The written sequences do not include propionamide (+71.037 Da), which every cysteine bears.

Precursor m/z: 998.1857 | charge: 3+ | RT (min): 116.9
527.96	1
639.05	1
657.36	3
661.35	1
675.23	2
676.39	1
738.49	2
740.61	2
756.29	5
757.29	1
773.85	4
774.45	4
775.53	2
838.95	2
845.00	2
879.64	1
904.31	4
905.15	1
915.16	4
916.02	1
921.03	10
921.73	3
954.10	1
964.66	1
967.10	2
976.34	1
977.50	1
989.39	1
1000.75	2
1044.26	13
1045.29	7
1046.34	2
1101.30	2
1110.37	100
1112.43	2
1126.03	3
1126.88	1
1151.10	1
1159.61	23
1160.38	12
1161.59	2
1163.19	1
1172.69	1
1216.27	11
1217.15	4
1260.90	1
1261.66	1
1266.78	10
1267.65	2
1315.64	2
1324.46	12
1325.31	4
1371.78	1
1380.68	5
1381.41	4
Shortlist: {"TMLDTLVPAVETLKSAYEGGAAPKEAMAK": 0.90}
Mods: none; Molecular formula: C131H218N32O43S2; Precursor error: +1.9 ppm; Cleavages seen: 6 of 28; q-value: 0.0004; Protein: phosphoenolpyruvate--glycerone phosphotransferase (dhaL, A0A4V1GM94); Protein positions: 135-163; Precursor neutral mass: 2991.535 Da; Residues whose order the peaks leave open: T1-M2, V7-Y17, E18-K29
Peak assignments:
1159.61: y12
1216.27: y24++
1266.78: y25++
1324.46: y26++
1380.68: y27++
921.03: y27+++
675.23: b6
657.36: b6-H2O
1110.37: y22++ or b22++

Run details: The sample originates from Eubacterium maltosivorans. Eubacterium maltosivorans, a human intestinal acetogen, was grown on lactate plus acetate, on H2/CO2, or on glucose to find proteins involved in lactate use and in the Wood-Ljungdahl pathway. Cell proteomes from each growth condition (three biological replicates each) were compared. Sample conditions: material: cells; time: late exponential phase. Digestion was done with trypsin. Data were collected with CID fragmentation on LTQ Orbitrap. Fragment m/z values are accurate only to about 0.5.